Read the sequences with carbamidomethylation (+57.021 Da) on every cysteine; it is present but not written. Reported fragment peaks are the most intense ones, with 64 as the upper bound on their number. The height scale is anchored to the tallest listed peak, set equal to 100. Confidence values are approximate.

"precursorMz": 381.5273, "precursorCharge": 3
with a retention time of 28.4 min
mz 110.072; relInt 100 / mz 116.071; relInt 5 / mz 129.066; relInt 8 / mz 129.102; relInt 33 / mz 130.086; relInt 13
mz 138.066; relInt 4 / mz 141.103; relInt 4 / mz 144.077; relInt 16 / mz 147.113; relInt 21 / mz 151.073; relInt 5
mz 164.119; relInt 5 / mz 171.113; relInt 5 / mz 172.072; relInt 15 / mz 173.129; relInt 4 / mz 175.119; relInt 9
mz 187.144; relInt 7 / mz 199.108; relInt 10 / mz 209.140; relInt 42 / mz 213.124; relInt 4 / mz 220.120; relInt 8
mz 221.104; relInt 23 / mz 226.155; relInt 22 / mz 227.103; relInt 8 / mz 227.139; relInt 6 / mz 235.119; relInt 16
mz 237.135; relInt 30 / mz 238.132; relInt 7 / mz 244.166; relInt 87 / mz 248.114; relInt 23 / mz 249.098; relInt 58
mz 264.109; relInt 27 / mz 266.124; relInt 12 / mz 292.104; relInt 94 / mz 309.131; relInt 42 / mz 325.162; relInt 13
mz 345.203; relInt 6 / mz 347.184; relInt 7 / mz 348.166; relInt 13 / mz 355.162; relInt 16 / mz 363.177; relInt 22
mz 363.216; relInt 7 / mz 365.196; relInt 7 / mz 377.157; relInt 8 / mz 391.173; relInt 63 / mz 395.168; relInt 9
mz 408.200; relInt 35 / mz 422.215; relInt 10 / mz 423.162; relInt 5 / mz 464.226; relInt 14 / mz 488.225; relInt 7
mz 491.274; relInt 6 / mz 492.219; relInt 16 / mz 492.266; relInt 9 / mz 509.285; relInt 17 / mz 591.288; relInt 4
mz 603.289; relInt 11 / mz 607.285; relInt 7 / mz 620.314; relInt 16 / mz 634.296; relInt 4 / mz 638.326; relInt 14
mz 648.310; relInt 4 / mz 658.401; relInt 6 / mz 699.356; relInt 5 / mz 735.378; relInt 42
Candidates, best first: {"(carb)-QHVPEQHPK": 0.99}
Mods: carbamylation on the N-terminus
Elemental formula: C49H75N17O15
Matched intensity: 73%
Backbone bonds with an ion: 7 of 8
Precursor neutral mass: 1141.560 Da
Order not fixed by the main ion series: Q6-H7
Fragment matches:
110.072 → Imm-H
292.104 → b2-NH3
244.166 → y2
391.173 → b3-NH3
735.378 → y6
209.140 → int. HV-CO
309.131 → b2
408.200 → b3
129.102 → y1-H2O
237.135 → int. HV
363.177 → int. QHP
226.155 → y2-H2O
147.113 → y1
509.285 → y4
620.314 → y5-H2O
144.077 → a1
235.119 → int. HP
492.219 → int. PEQH
355.162 → int. PEQ
172.072 → b1
638.326 → y5
130.086 → y1-NH3
266.124 → int. QH
199.108 → int. PE-CO
395.168 → int. EQH
227.103 → int. PE
377.157 → int. EQH-H2O
488.225 → b4-NH3
363.216 → y3-H2O
238.132 → int. QH-CO
491.274 → y4-H2O
227.139 → y2-NH3
634.296 → b5

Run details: Taxon: Homo sapiens. Enzymatic digestion was performed using trypsin. Note that fragmentation was by HCD.